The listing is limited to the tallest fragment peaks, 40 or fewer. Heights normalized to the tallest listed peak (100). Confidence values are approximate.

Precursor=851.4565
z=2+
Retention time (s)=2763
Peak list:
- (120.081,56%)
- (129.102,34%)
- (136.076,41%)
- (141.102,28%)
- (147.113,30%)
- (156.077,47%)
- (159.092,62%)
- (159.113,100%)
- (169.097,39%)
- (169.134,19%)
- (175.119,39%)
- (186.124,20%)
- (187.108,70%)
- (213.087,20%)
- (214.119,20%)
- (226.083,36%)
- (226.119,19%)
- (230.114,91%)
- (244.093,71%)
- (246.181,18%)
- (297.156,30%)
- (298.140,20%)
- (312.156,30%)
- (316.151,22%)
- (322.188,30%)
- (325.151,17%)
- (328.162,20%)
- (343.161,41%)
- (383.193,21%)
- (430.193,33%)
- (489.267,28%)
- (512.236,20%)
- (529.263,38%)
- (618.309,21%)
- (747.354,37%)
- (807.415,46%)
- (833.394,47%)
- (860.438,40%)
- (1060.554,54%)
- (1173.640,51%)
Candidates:
1. SVENVLSLIQ[+0.9840]ENEVK (0.90)
PTMs: deamidation on Q10; Precursor error: +8.9 ppm; Matched intensity: 57%; Backbone bonds with an ion: 11 of 14; Precursor neutral mass: 1700.898 Da
Ions assigned:
129.102 → y1-H2O
147.113 → y1
159.113 → a2
169.097 → b2-H2O
186.124 → int(NV-CO)
187.108 → b2
214.119 → int(NV)
226.083 → int(EN-H2O)
244.093 → int(EN)
246.181 → y2
298.140 → b3-H2O
316.151 → b3
325.151 → int(VEN-H2O)
343.161 → int(VEN)
430.193 → b4
489.267 → y4
512.236 → b5-NH3
529.263 → b5
618.309 → y5
747.354 → y6
860.438 → y7
1060.554 → y9
1173.640 → y10

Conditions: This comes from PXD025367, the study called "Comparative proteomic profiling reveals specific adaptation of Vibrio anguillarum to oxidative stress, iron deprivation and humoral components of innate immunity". The sample material stems from Vibrio anguillarum. The study examines how the fish pathogen Vibrio anguillarum adapts its proteome to conditions mimicking vibriosis: growth phase, oxidative stress, iron limitation and exposure to salmon serum (complement). Cell pellets and secretomes were profiled by label-free proteomics. Protease: trypsin. Instrument = Q Exactive; fragmentation = HCD.